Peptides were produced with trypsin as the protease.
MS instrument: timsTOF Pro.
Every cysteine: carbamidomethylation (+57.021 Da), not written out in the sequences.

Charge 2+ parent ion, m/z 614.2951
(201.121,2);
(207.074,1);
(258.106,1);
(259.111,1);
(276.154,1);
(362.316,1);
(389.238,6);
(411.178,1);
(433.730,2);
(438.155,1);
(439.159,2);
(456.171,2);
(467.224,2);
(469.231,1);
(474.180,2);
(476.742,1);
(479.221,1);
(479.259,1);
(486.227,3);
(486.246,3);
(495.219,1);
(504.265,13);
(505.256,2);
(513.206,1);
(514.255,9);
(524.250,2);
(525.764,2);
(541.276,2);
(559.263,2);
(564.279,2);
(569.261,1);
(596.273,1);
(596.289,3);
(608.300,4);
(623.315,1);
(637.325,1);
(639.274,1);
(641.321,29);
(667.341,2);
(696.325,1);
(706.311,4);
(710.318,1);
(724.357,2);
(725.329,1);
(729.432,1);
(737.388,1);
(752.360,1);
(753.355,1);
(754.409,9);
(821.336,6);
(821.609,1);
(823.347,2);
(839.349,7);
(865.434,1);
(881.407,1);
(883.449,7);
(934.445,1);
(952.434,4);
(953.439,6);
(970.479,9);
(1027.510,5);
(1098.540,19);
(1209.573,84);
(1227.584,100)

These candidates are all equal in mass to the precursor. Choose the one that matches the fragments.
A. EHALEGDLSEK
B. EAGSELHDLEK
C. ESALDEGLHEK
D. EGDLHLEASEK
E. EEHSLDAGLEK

The answer is B, EAGSELHDLEK.

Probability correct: 99%
Annotated peaks: 258.106 b3+, 276.154 y2+, 389.238 y3+, 411.178 b8-H2O++, 456.171 b5-H2O+, 467.224 internal SELH, 474.180 b5+, 476.742 y8-H2O++, 479.259 internal LHDL, 495.219 internal ELHD, 504.265 y4+, 514.255 y9++, 623.315 y5-H2O+, 641.321 y5+, 706.311 b7-H2O+, 754.409 y6+, 821.336 b8-H2O+, 839.349 b8+, 865.434 y7-H2O+, 883.449 y7+, 952.434 b9+, 970.479 y8+, 1027.510 y9+, 1098.540 y10+, 1227.584 parent+